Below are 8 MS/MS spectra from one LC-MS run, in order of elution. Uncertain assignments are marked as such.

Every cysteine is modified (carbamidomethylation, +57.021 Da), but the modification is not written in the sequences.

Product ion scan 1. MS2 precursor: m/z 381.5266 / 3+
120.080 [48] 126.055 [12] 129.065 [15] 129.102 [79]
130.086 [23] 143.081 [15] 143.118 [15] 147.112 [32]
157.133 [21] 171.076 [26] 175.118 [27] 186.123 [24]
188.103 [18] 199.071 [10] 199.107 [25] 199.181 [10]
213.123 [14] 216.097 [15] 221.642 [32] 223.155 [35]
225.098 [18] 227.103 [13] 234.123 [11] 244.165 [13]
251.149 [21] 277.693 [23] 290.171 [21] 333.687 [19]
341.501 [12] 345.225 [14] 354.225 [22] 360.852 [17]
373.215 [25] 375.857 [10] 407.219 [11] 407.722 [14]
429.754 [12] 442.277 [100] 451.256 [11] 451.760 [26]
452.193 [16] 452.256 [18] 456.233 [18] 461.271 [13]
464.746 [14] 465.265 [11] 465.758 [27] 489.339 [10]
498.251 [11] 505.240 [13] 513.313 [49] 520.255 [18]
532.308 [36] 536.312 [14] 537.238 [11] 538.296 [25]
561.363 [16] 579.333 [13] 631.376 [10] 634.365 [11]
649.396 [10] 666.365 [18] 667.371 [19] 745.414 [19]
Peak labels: 175.118 is y1 +R | 345.225 is y3 +AV | 442.277 is y4 +P | 221.642 is y4(2+) | 579.333 is y5 +H | 290.171 is y5(2+) | 666.365 is y6 +S | 333.687 is y6(2+) | 407.219 is y7(2+) +F | 216.097 is b2 +NT | 199.071 is b2-NH3 | 188.103 is a2 | 375.857 is parent-NH3(3+) | 120.080 is immonium F
Likeliest peptide: NTNFSHPAVR
Match probability: 99%
Lower-ranked matches: n/a
Precursor error: -4.3 ppm
Bond coverage: 7 of 9
Measured neutral mass: 1141.558 Da

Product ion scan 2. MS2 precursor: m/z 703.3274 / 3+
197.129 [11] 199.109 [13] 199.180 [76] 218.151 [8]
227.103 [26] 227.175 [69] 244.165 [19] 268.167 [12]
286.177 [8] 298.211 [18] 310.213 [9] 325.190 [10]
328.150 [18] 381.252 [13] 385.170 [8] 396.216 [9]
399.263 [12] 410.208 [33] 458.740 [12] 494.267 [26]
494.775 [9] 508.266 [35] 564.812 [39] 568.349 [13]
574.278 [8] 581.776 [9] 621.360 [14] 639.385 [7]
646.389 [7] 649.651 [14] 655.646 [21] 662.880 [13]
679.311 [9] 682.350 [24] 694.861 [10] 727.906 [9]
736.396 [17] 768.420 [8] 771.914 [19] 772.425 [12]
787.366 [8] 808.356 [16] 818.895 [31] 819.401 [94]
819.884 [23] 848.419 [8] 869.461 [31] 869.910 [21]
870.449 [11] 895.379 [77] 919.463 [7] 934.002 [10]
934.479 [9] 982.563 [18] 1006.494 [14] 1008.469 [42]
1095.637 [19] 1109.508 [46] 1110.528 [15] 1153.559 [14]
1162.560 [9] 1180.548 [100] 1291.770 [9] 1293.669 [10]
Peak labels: 848.419 is y7 | 919.463 is y8 +A | 1006.494 is y9 +S | 1153.559 is y10 +F | 818.895 is y15(2+)
Likeliest peptide: GSPETPATDVFSATEEGEKR
Match probability: 90%
Lower-ranked matches: n/a
Precursor error: -4.8 ppm
Bond coverage: 5 of 19
Protein match: 26S proteasome non-ATPase regulatory subunit 12 (Psmd12, G3HCS4)
Location: 331-350
Protein's organism: Cricetulus griseus
Measured neutral mass: 2106.960 Da

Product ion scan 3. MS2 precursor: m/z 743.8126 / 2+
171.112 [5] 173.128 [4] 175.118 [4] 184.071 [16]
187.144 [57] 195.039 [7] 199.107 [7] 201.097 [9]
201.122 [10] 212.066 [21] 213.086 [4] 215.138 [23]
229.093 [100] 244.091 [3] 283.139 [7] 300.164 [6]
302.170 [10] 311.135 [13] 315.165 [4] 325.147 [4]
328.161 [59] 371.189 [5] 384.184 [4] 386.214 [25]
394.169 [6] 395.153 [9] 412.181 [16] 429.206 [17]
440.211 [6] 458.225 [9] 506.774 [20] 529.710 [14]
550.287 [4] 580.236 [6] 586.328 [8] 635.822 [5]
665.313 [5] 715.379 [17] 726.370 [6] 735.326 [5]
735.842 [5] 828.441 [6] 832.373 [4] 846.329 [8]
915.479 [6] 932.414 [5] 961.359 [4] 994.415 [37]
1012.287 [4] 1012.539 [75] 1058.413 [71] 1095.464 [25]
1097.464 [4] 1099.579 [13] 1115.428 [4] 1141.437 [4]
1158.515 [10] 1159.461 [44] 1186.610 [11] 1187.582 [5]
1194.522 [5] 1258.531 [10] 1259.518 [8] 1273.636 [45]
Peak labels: 846.329 is y6 | 961.359 is y7 +D | 1058.413 is y8 +P | 529.710 is y8(2+) | 1159.461 is y9 +T | 580.236 is y9(2+) | 1258.531 is y10 +V | 229.093 is b2 +NN | 328.161 is b3 +V | 429.206 is b4 +T | 994.415 is y8-CH4SO | 1095.464 is y9-CH4SO | 212.066 is b2-NH3 | 311.135 is b3-NH3 | 412.181 is b4-NH3 | 201.097 is a2 | 300.164 is a3 | 171.112 is int. TP-CO | 173.128 is int. VT-CO | 199.107 is int. TP | 201.122 is int. VT | 213.086 is int. PD | 315.165 is int. NVT
Likeliest peptide: NNVTPDMEEM[Oxidation]YK
Match probability: 50%
Lower-ranked matches: NNVTPDM[Oxidation]EEMYK (confidence 35%)
Measured neutral mass: 1485.611 Da

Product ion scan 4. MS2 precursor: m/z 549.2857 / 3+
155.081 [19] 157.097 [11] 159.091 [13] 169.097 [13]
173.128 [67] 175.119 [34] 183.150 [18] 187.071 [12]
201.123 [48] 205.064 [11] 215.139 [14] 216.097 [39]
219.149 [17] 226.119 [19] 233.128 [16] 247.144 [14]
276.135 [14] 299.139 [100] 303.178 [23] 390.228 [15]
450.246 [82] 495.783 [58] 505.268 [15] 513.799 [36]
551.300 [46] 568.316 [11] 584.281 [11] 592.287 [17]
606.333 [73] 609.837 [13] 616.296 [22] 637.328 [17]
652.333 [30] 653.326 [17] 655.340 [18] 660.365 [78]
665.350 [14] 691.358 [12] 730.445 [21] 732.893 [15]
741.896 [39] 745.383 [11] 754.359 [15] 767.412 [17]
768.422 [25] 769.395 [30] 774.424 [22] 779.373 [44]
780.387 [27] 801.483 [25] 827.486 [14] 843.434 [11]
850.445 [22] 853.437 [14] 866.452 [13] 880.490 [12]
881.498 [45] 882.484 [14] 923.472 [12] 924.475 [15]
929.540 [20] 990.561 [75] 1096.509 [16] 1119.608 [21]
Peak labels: 390.228 is y4 | 505.268 is y5 +D | 652.333 is y6 +F | 990.561 is y9 +PLK | 495.783 is y9(2+) | 1119.608 is y10 +E | 609.837 is y11(2+) +V | 660.365 is y12(2+) +T | 741.896 is y13(2+) +Y | 551.300 is y10-H2O(2+) | 732.893 is y13-H2O(2+) | 299.139 is a2
Likeliest peptide: YYTVEPLKFDGSVK
Match probability: 99%
Lower-ranked matches: n/a
Precursor error: -2.8 ppm
Bond coverage: 8 of 13
Measured neutral mass: 1644.835 Da

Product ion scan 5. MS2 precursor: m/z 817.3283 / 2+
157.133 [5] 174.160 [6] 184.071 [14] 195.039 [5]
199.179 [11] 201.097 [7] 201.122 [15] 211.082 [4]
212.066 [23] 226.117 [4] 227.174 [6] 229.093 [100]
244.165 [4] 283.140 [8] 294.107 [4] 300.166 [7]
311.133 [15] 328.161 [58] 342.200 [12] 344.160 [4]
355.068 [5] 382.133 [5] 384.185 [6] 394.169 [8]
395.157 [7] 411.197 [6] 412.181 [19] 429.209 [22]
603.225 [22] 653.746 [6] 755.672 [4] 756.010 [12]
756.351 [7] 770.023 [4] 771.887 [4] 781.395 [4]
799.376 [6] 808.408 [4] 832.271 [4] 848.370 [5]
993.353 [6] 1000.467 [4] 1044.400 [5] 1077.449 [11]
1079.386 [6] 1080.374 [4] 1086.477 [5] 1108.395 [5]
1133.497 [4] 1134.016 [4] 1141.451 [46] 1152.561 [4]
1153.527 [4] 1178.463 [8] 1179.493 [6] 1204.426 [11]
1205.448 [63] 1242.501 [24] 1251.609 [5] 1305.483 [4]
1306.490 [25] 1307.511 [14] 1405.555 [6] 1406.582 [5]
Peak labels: 993.353 is y7 | 1108.395 is y8 +D | 1205.448 is y9 +P | 603.225 is y9(2+) | 1306.490 is y10 +T | 653.746 is y10(2+) | 1405.555 is y11 +V | 229.093 is b2 +NN | 328.161 is b3 +V | 429.209 is b4 +T | 1044.400 is y8-CH4SO | 1141.451 is y9-CH4SO | 1242.501 is y10-CH4SO | 211.082 is b2-H2O | 212.066 is b2-NH3 | 311.133 is b3-NH3 | 411.197 is b4-H2O | 412.181 is b4-NH3 | 201.097 is a2 | 300.166 is a3 | 201.122 is int. VT
Likeliest peptide: NNVTPDMM[Oxidation]EEM[Oxidation]YK
Match probability: 45%
Lower-ranked matches: NNVTPDM[Oxidation]MEEM[Oxidation]YK (confidence 25%); NNVTPDM[Oxidation]M[Oxidation]EEMYK (confidence 20%)
Measured neutral mass: 1632.642 Da

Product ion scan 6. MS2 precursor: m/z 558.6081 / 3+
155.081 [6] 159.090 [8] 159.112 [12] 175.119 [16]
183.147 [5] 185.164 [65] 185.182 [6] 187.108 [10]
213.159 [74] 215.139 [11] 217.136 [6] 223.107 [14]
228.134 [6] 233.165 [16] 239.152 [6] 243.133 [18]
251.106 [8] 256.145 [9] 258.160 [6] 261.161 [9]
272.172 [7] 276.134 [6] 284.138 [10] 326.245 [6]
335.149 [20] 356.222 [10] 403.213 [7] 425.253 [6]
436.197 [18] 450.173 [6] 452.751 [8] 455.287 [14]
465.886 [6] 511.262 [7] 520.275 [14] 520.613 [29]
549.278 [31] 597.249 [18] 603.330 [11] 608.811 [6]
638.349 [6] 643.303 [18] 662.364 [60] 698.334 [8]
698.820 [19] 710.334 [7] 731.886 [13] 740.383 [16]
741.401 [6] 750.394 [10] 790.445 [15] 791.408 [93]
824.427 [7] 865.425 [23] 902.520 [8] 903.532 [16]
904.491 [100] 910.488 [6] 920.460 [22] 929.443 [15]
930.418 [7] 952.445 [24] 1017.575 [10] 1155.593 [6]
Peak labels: 175.119 is y1 +R | 272.172 is y2 +P | 403.213 is y3 +M | 740.383 is y6 +SHI | 910.488 is y8 +GL | 520.275 is y9(2+) +E | 643.303 is y11(2+) +MD | 261.161 is b2 +IF | 511.262 is y9-H2O(2+) | 698.334 is y12-H2O(2+) | 698.820 is y12-NH3(2+) | 233.165 is a2
Likeliest peptide: IFQMDEGLSHIMPR
Match probability: 90%
Lower-ranked matches: n/a
Precursor error: -2.4 ppm
Bond coverage: 8 of 13
Measured neutral mass: 1672.802 Da
Likely interfering peptide: VLIEILCTR, 2+, precursor 558.82. Ions: 213.159 is b2 | 326.245 is b3 | 436.197 is y3 | 455.287 is b4 | 549.278 is y4 | 662.364 is y5 | 791.408 is y6 | 904.491 is y7 | 1017.575 is y8

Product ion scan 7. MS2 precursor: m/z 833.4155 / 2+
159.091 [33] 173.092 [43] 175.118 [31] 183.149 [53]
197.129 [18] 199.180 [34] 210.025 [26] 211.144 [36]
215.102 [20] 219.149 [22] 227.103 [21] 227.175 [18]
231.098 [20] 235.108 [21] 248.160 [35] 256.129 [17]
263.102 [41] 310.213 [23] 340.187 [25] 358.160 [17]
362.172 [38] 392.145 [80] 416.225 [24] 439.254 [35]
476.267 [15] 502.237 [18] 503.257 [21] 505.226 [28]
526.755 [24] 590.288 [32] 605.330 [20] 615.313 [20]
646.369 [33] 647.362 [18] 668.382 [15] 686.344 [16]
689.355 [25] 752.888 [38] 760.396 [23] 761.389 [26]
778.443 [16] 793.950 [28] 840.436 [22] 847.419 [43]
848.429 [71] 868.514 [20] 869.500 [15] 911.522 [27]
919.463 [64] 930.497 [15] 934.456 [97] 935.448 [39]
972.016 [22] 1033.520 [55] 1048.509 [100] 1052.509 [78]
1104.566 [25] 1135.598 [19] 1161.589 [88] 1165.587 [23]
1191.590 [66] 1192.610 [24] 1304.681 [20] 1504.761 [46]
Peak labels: 175.118 is y1 +R | 416.225 is y4 +PGS | 503.257 is y5 +S | 590.288 is y6 +S | 689.355 is y7 +V | 760.396 is y8 +A | 847.419 is y9 +S | 934.456 is y10 +S | 1033.520 is y11 +V | 1104.566 is y12 +A | 1191.590 is y13 +S | 1304.681 is y14 +L | 215.102 is b2 +DV | 362.172 is b3 +F | 615.313 is b6-H2O
Likeliest peptide: DVFLSAVSSAVSSPGSR
Match probability: 90%
Lower-ranked matches: n/a
Precursor error: -12.3 ppm
Bond coverage: 13 of 16
Measured neutral mass: 1664.816 Da
Likely interfering peptide: FDEILEASDGIMVAR, 2+, precursor 833.41. Ions: 263.102 is b2 | 392.145 is b3 | 476.267 is y4 | 505.226 is b4 | 646.369 is y6 | 848.429 is y8 | 919.463 is y9 | 1048.509 is y10 | 1161.589 is y11

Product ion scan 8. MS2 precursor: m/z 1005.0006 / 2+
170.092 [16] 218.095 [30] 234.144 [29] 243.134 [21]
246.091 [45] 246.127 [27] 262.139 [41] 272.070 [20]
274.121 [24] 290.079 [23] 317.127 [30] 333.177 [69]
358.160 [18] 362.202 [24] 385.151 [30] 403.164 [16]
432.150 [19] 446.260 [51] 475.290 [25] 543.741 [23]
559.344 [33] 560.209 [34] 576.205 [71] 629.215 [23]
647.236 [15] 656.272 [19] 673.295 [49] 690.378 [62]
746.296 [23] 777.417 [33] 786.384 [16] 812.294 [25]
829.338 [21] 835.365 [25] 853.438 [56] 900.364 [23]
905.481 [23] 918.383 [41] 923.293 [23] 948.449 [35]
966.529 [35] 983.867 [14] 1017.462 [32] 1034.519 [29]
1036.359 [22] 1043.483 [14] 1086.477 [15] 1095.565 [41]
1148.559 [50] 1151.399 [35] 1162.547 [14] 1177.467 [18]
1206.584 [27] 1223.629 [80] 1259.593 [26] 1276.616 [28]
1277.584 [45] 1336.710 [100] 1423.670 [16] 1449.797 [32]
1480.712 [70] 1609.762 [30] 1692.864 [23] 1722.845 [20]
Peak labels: 234.144 is y2 +SK | 362.202 is y3 +Q | 475.290 is y4 +I | 690.378 is y6 +SQ | 853.438 is y7 +Y | 966.529 is y8 +I | 1095.565 is y9 +E | 1223.629 is y10 +Q | 1336.710 is y11 +I | 1449.797 is y12 +I | 1692.864 is y14 +DQ | 246.091 is b2 +NM | 317.127 is b3 +A | 432.150 is b4 +D | 560.209 is b5 +Q | 673.295 is b6 +I | 786.384 is b7 +I | 1043.483 is b9 +QE | 1206.584 is y10-NH3 | 656.272 is b6-NH3 | 218.095 is a2
Likeliest peptide: NMADQIIQEIYSQIQSK
Match probability: 99%
Lower-ranked matches: n/a
Precursor error: -3.4 ppm
Bond coverage: 13 of 16
Protein match: Transketolase (Tkt, G3GUU5)
Location: 265-281
Protein's organism: Cricetulus griseus
Measured neutral mass: 2007.987 Da

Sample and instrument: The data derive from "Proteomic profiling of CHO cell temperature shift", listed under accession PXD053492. The sample originates from Cricetulus griseus. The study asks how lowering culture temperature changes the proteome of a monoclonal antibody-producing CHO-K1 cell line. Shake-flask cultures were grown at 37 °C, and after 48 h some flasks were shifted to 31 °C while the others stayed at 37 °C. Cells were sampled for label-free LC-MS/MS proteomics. Conditions of this sample: strain: CHO-K1 (monoclonal antibody producing); material: cells; medium: SFM-II; treatment: temperature shift to 31 °C. The sample was digested using trypsin. Setup: Orbitrap Eclipse, HCD.